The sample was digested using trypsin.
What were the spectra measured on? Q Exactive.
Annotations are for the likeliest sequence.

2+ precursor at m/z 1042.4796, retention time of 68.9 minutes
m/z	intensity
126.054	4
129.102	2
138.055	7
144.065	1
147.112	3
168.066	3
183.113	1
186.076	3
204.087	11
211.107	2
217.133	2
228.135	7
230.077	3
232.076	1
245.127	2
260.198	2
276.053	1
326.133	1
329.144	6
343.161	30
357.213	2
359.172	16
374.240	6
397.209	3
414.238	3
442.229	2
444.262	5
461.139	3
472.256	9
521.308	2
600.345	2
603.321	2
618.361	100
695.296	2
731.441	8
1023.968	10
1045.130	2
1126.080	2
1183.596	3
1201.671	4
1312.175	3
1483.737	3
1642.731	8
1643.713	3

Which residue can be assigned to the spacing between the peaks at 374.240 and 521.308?
The residue matching the gap of 147.068 is phenylalanine (F), residue mass 147.068.

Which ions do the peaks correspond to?
147.112,y1
260.198,y2
374.240,y3
521.308,y4
618.361,y5
731.441,y6
1642.731,y13
228.135,b2
343.161,b3
442.229,b4
129.102,y1-H2O
357.213,y3-NH3
211.107,b2-NH3
326.133,b3-NH3
414.238,a4
217.133,internal PF-CO
230.077,internal ND
232.076,internal C[Carbamidomethyl]A
245.127,internal PF
329.144,internal NDV
359.172,internal PFN
472.256,internal IPFN

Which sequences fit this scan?
LNDVC[Carbamidomethyl]ANDYC[Carbamidomethyl]QIPFNLK
Posterior probability: 99%
Next best: none

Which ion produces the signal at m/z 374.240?
Ion: y3. m/z: 374.240. Corresponds to the last 3 residues (NLK), charge 1+.